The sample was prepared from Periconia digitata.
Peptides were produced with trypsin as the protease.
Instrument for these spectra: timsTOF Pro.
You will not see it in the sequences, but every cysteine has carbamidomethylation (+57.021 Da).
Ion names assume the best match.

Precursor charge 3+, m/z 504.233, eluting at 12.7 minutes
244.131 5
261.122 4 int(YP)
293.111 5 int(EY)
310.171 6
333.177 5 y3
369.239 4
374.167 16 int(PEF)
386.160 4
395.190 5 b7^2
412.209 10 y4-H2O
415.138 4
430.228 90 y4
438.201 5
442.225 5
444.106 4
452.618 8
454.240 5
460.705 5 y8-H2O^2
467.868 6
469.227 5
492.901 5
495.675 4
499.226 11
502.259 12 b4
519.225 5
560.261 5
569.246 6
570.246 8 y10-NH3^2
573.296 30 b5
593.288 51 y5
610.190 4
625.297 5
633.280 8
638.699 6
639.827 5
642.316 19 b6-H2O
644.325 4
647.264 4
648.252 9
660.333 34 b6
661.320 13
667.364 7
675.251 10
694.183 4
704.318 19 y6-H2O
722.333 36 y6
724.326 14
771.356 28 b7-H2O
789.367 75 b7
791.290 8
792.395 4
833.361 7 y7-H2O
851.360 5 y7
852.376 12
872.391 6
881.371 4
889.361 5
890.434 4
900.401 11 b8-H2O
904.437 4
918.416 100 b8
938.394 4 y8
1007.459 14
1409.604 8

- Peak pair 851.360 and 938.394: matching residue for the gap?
  The two peaks differ by 87.034; this matches serine (S), residue mass 87.032.

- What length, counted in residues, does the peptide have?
  13 residues.

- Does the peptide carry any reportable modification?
  Negative.

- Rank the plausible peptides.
  KPEFASEEYPEGK 99%

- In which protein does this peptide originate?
  6-phosphogluconate dehydrogenase, decarboxylating (PDIGIT_LOCUS8259, A0A9W4XRT0), residues 461 to 473.

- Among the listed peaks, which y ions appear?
  y3, y4, y5, y6, y7 and y8.